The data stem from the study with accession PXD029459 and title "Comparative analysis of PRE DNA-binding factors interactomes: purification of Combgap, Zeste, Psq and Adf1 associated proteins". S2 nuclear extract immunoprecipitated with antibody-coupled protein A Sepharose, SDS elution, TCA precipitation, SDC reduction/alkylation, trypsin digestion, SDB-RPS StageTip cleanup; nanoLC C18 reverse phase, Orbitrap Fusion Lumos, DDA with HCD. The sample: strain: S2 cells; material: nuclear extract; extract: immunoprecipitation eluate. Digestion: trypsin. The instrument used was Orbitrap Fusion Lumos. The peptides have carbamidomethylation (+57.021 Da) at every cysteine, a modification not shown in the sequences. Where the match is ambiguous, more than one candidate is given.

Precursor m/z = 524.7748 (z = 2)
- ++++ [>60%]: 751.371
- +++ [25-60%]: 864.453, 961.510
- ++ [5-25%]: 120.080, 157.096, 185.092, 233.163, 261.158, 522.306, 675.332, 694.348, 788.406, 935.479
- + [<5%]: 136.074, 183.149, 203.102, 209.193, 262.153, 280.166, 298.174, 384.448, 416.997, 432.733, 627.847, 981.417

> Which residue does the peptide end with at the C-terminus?
R, arginine.

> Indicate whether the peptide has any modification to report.
The answer is no.

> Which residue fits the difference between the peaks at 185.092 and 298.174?
The gap equals 113.082 and corresponds to leucine or isoleucine (L/I), which has a residue mass of 113.084.

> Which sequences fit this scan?
SPLGGDFLSR (secure, 99%)

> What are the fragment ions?
y2	262.153
y4	522.306
y6	694.348
y7	751.371
y8	864.453
y8++	432.733
y9	961.510
b2	185.092
b3	298.174
b3-H2O	280.166
a2	157.096
internal-FL-CO	233.163
internal-FL	261.158
immonium F	120.080

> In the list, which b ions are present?
b2 and b3.

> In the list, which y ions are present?
y2, y4, y6, y7, y8 and y9.

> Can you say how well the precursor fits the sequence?
Calculated m/z: 524.7747; error: +0.1 ppm.